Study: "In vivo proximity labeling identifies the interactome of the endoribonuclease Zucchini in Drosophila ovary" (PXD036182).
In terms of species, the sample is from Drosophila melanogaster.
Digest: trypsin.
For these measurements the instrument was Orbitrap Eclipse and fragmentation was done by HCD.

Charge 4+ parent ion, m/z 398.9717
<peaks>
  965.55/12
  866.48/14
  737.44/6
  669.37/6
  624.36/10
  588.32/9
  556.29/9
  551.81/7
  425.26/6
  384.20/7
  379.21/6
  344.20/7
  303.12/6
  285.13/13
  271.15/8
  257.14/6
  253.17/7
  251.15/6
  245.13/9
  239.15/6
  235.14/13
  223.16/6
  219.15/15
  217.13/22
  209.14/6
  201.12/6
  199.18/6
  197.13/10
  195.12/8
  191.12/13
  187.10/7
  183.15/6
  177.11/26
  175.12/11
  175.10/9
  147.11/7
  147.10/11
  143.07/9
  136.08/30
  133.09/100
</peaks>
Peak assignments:
147.11	y1+ +K
624.36	y5+
737.44	y6+ +L
866.48	y7+ +E
965.55	y8+ +V
551.81	y9++ +H
245.13	b2+ +PF
344.20	b3+ +V
217.13	a2+
384.20	int(VFH)
Sequences that fit:
  PFVFHVELHRPSK	99%
PTMs: none | Error: -2.9 ppm | Explained intensity: 21% | Cleavages seen: 8 of 12 | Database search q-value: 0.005 | Species: Drosophila melanogaster | Observed mass: 1591.858 Da | Stretches of unproven order: P1-F2, H9-S12